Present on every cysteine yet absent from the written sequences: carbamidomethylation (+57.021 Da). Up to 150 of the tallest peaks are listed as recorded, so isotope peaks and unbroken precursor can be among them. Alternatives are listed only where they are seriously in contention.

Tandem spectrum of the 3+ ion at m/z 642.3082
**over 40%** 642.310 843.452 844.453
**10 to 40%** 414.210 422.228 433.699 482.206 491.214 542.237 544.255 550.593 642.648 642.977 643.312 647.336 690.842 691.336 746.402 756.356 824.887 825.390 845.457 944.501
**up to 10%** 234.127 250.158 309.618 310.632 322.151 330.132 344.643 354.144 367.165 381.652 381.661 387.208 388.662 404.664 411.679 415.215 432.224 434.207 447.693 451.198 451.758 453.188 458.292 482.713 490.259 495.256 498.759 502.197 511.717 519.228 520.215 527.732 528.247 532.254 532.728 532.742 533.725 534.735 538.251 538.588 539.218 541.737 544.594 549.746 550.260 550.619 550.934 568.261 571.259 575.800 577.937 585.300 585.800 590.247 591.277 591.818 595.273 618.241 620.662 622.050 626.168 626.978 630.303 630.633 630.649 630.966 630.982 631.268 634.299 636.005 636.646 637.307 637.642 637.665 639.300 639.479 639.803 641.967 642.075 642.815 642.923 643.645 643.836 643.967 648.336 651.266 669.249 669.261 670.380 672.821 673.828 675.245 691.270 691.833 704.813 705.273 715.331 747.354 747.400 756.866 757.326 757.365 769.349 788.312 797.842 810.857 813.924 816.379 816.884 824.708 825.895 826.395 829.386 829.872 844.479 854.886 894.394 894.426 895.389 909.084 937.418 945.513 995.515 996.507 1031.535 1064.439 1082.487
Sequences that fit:
#1 YLHMPDHSTPVEETLR, 99%
PTMs: none
Calculated mass: 1923.9149 Da
Mass error: -6.3 ppm
Backbone bonds with an ion: 9 of 15
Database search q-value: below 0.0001
Protein match: Aldo-keto reductase family 7 member A3 (AKR7A3, O95154)
Protein positions: 111-126
Precursor neutral mass: 1923.903 Da
Peak identities: 414.210 is b3, 415.215 is b3 isotope, 422.228 is y7^2, 447.693 is b7^2, 482.206 is b8-H2O^2, 491.214 is b8^2, 532.728 is b9-H2O^2, 541.737 is b9^2, 550.260 is y14^3, 550.593 is y14^3 isotope, 575.800 is y10-H2O^2, 630.303 is y5-NH3, 636.646 is precursor-NH3^3, 642.310 is precursor^3, 642.648 is precursor^3 isotope, 642.977 is precursor^3 2nd isotope, 643.312 is precursor^3 3rd isotope, 647.336 is y5, 648.336 is y5 isotope, 690.842 is y12^2, 746.402 is y6, 747.354 is y13-H2O^2, 747.400 is y6 isotope, 756.356 is y13^2, 757.326 is b6, 816.379 is y14-NH3^2, 816.884 is y14-NH3^2 isotope, 824.887 is y14^2, 825.390 is y14^2 isotope, 825.895 is y14^2 2nd isotope, 826.395 is y14^2 3rd isotope, 843.452 is y7, 844.453 is y7 isotope, 845.457 is y7 2nd isotope, 894.394 is b7, 944.501 is y8, 1031.535 is y9, 1064.439 is b9-H2O, 1082.487 is b9

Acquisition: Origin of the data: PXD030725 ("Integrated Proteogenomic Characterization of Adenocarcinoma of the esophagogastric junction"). The sample originates from Homo sapiens. Sample details: material: esophagogastric junction tissue. Protein digestion was performed with trypsin. These spectra were measured on autoflex.